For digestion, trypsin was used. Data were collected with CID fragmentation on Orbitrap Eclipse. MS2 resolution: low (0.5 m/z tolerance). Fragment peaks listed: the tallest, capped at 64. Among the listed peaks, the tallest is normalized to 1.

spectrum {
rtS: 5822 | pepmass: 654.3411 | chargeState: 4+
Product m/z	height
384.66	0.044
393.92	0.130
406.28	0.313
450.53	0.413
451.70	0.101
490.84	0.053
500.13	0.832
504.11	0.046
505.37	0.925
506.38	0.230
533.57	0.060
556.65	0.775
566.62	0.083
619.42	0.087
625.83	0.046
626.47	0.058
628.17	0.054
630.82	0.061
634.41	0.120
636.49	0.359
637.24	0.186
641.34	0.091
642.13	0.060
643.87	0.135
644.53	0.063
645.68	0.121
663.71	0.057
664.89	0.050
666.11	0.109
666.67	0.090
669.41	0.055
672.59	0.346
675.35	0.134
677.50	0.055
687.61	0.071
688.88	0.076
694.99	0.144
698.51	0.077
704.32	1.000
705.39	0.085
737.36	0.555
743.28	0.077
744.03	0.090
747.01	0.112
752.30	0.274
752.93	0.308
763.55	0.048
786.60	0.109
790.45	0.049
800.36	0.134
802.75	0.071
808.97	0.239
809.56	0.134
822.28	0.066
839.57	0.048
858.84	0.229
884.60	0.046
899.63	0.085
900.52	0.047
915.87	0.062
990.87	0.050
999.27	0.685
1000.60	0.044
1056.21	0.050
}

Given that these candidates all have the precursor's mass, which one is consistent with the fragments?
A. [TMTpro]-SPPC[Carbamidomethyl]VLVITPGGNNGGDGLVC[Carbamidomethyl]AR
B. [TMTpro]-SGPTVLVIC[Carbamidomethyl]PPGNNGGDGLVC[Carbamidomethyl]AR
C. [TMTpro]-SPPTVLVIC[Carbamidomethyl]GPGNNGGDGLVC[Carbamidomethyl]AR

Option: C; peptide: [TMTpro]-SPPTVLVIC[Carbamidomethyl]GPGNNGGDGLVC[Carbamidomethyl]AR. b and y ions matched: 6 for A, 6 for B and 13 for C.

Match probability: 99%
Fragment ions: 505.37: y(4) | 500.13: b(7)++ | 556.65: b(8)++ | 999.27: b(18)++ | 450.53: b(6)++ | 672.59: y(14)++ | 406.28: y(3) | 752.30: y(15)++ | 808.97: y(16)++ | 506.38: y(4) isotope | 858.84: y(17)++ | 643.87: y(13)++ | 675.35: y(6) | 786.60: b(5) | 899.63: b(6) | 687.61: b(4) | 669.41: b(4)-H2O | 790.45: y(7) | 900.52: b(6) isotope | 884.60: b(15)++ | 1000.60: y(10)-H2O